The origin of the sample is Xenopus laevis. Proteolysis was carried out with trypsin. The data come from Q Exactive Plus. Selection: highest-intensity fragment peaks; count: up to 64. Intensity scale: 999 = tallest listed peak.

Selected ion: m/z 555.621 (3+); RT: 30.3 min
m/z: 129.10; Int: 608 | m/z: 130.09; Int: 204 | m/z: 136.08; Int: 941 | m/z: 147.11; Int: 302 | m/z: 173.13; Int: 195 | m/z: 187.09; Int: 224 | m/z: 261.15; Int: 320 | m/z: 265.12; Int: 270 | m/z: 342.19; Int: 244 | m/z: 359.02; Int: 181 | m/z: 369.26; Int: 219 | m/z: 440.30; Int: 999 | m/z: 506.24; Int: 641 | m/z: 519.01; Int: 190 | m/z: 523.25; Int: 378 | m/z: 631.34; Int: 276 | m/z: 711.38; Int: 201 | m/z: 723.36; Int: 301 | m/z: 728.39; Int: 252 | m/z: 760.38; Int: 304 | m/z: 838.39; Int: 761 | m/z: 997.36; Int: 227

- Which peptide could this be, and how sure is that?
  KKDEINVDSLDFNK
Conf.: confident, 99%

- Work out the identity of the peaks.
  129.10 b2++, 130.09 y1-NH3, 147.11 y1, 261.15 y2, 523.25 y4, 723.36 y6, 728.39 b6, 838.39 y7